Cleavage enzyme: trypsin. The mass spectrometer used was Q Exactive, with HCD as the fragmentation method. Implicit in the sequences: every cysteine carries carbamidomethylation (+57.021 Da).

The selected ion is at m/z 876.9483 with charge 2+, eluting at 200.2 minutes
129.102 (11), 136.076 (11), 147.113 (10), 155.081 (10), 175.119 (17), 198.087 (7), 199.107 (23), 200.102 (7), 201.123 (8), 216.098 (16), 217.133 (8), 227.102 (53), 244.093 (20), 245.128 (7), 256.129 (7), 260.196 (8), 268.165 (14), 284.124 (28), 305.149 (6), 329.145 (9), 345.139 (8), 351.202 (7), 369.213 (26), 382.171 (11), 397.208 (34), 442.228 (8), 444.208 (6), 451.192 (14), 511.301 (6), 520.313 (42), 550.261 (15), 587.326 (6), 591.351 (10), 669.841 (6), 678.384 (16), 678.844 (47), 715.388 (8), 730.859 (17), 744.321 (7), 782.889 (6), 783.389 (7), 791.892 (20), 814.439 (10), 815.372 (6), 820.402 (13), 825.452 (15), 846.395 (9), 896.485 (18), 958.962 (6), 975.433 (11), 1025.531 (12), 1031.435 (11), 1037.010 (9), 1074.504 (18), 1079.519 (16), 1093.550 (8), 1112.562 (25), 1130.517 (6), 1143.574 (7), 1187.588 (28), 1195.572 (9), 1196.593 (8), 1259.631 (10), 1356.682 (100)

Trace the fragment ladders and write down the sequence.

With m/z 876.9483 and charge 2+, the precursor has a neutral mass of 1751.882 Da.

From the C-terminus, the y series, with water plus one proton (19.018) as its origin:
y1 147.113: +128.095 = K
y2 260.196: +113.083 = L/I
y4 520.313: +260.117 = perhaps L/I + M(+15.99), or P + Y (order unknown)
y5 591.351: +71.038 = A
y6 678.384: +87.033 = S
y7 825.452: +147.068 = F
y8 896.485: +71.033 = A
y9 1025.531: +129.046 = E
y10 1112.562: +87.031 = S
y11 1259.631: +147.069 = F
y12 1356.682: +97.051 = P
Delta mass, final y ion to intact peptide (MH+): 396.21 = an unread stretch

b ions, from the N-terminus, starting at a proton (1.007):
b(n) 268.165: +267.158 = an unread stretch
b(n) 397.208: +129.043 = E

From these steps alone: [267.158 Da]EPFSEAFSA[260.117 Da]LK. Read L as L or I.

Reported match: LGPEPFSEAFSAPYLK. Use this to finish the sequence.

- LGP: calculated 267.158, observed 267.158
- PY: calculated 260.116, observed 260.117
The whole peptide comes to 1751.877 Da, against 1751.882 measured.

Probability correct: 99%
Fragment annotation: y1 = 147.113 | y2 = 260.196 | y4 = 520.313 | y5 = 591.351 | y6 = 678.384 | y7 = 825.452 | y8 = 896.485 | y9 = 1025.531 | y10 = 1112.562 | y11 = 1259.631 | y12 = 1356.682 | y12 2+ = 678.844 | y14 2+ = 791.892 | y15 2+ = 820.402 | b3 = 268.165 | b4 = 397.208 | y1-H2O = 129.102 | y12-H2O 2+ = 669.841 | y14-H2O 2+ = 782.889 | a4 = 369.213 | internal-GP = 155.081 | internal-PE-CO = 199.107 | internal-PF-CO = 217.133 | internal-PE = 227.102 | internal-PF = 245.128 | internal-SAP = 256.129 | internal-GPE = 284.124 | imm. Y = 136.076 | y14-H2O 2+ isotope = 783.389